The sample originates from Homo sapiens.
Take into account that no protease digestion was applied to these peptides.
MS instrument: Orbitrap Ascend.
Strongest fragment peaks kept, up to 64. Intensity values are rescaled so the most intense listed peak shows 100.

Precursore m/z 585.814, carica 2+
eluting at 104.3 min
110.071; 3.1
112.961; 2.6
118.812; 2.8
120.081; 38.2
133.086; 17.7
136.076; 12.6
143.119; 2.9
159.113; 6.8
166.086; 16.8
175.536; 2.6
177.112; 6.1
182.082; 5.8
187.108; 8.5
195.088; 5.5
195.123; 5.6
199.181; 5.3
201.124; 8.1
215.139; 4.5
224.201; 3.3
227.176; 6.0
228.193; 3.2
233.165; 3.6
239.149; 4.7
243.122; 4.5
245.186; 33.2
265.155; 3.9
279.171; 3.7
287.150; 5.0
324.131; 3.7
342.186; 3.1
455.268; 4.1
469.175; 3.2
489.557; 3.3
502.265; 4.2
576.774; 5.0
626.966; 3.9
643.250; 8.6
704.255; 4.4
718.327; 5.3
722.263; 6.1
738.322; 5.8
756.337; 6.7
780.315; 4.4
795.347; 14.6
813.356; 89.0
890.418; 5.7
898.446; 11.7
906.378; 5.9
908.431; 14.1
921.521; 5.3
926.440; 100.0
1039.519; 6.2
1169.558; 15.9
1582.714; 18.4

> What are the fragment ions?
- 245.186: y2 +LL
- 195.088: b2 +GH
- 324.131: b3 +E
- 643.250: b6 +MTS
- 756.337: b7 +I
- 813.356: b8 +G
- 926.440: b9 +L
- 1039.519: b10 +L
- 227.176: y2-H2O
- 738.322: b7-H2O
- 795.347: b8-H2O
- 908.431: b9-H2O
- 898.446: a9
- 201.124: internal-SI
- 110.071: imm H

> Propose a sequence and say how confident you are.
GHEMTSIGLLL, 0.99

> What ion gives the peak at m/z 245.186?
The ion at m/z 245.186 is y2, corresponding to the last 2 residues (LL), charge 1+.

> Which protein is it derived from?
Anaphase-promoting complex subunit 1 (ANAPC1, Q9H1A4), residues 1200 to 1210.

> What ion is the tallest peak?
The peak at m/z 926.440 is the ion b9, which here means the first 9 residues (GHEMTSIGL), charge 1+.

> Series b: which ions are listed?
b2, b3, b6, b7, b8, b9 and b10.